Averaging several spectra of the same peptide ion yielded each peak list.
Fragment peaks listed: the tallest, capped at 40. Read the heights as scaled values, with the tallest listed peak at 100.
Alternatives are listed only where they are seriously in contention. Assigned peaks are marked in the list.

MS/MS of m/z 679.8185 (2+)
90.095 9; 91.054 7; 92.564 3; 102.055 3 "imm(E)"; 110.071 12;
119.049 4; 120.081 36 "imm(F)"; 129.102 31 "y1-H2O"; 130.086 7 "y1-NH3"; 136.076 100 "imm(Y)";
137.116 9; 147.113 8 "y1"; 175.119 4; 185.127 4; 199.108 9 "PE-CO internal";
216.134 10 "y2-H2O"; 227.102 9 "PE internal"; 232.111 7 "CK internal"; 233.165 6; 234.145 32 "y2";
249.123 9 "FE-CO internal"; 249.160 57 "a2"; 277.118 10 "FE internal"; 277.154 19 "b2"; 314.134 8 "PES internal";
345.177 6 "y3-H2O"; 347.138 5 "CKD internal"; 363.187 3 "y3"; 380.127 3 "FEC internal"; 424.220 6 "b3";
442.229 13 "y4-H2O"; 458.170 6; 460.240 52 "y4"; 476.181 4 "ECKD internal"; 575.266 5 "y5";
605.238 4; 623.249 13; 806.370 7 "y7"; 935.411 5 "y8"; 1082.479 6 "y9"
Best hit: YLFECKDPESK
Est. probability: 99%
Elemental formula: C61H91N13O20S; Backbone bonds with an ion: 8 of 10; Species: Escherichia coli

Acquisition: Organism(s): Escherichia coli. Fragmented using HCD.